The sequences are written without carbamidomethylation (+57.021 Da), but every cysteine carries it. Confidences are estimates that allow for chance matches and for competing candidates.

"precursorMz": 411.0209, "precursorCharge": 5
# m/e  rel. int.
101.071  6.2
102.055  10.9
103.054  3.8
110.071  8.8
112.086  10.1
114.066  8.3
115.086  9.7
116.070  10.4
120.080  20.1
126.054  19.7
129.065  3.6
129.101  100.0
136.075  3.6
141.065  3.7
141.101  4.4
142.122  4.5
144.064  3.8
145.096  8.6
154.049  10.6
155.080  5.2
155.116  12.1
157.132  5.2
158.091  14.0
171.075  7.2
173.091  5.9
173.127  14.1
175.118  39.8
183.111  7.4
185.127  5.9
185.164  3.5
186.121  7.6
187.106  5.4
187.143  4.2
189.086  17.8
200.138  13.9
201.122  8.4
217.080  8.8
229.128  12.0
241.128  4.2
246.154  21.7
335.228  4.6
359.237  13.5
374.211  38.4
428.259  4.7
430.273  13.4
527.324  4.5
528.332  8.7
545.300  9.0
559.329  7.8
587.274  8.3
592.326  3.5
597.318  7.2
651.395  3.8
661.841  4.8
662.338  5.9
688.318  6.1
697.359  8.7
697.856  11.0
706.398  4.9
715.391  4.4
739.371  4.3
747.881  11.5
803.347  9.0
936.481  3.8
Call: SEVKLTAETRTEFGKGAAR
Confidence: 99%
Runners-up: none
PTMs: none
Error: -6.1 ppm
Bond coverage: 11 of 18
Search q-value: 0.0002
Organism: Streptomyces coelicolor
Neutral mass: 2050.068 Da
Residues whose order the peaks leave open: S1-E2, V3-L5, T9-R10, T11-E12, G14-K15, G16-A17
Assignments: immonium E 102.055; immonium R-NH3 112.086; immonium F 120.080; y1-NH3 158.091; y1 175.118; a2 189.086; b2 217.080; y2-NH3 229.128; y2 246.154; y4 374.211; y6 559.329; y11²⁺ 597.318; y12²⁺ 661.841; y12²⁺+i 662.338; y13²⁺ 697.359; y13²⁺+i 697.856; y7 706.398; y14-NH3²⁺ 739.371; y14²⁺ 747.881; y9 936.481

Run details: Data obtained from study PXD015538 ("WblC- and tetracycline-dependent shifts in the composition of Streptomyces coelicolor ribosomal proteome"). The sample derives from Streptomyces coelicolor A3(2). Sample conditions: strain: A3(2); material: 70S ribosome fraction; genotype: wild type; treatment: untreated. Enzyme used for proteolysis: trypsin. MS2 spectra: HCD, acquired on Q Exactive.